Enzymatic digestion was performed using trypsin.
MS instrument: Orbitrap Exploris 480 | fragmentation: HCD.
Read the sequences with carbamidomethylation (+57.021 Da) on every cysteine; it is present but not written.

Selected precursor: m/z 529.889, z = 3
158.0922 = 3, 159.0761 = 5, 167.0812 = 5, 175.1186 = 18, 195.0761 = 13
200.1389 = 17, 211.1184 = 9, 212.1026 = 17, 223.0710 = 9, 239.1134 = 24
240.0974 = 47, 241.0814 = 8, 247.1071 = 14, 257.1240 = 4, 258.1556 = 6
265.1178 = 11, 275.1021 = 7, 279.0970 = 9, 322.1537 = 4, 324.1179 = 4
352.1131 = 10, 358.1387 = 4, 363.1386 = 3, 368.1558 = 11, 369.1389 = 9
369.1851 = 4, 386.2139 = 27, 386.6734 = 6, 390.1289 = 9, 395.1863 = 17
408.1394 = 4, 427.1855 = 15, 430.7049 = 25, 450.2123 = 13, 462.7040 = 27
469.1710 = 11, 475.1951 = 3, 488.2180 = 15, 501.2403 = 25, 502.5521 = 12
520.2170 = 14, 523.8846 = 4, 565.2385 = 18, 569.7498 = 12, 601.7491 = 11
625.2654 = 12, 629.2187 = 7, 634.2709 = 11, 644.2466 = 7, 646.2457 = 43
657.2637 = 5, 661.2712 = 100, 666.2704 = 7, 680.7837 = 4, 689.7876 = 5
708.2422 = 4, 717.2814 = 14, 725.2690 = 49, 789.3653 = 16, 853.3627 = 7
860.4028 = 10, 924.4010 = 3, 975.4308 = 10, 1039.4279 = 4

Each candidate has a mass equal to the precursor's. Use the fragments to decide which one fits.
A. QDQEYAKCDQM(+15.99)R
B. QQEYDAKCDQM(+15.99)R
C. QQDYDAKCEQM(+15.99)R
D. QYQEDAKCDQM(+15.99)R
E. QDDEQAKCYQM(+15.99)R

B, namely QQEYDAKCDQM(+15.99)R. For the b and y ions, the match counts are 10 for A, 15 for B, 5 for C, 12 for D and 3 for E.

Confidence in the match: 0.99
What each peak is: 158.0922 y1-NH3, 175.1186 y1, 200.1389 internal AK, 239.1134 b2-H2O, 240.0974 b2-NH3, 257.1240 b2, 258.1556 y2-CH4SO, 279.0970 internal YD, 322.1537 y2, 363.1386 y5++, 368.1558 b3-H2O, 369.1389 b3-NH3, 386.2139 y3-CH4SO, 390.1289 internal EYD-H2O, 395.1863 y6-CH4SO++, 408.1394 internal EYD, 427.1855 y6++, 430.7049 y7-CH4SO++, 450.2123 y3, 462.7040 y7++, 475.1951 internal DAKC, 488.2180 y8-CH4SO++, 501.2403 y4-CH4SO, 520.2170 y8++, 523.8846 precursor-H2O+++, 565.2385 y4, 569.7498 y9-CH4SO++, 601.7491 y9++, 634.2709 y10-CH4SO++, 646.2457 b5-H2O, 657.2637 y10-H2O++, 661.2712 y5-CH4SO, 666.2704 y10++, 708.2422 y5-NH3, 717.2814 b6-H2O, 725.2690 y5, 789.3653 y6-CH4SO, 853.3627 y6, 860.4028 y7-CH4SO, 924.4010 y7, 975.4308 y8-CH4SO, 1039.4279 y8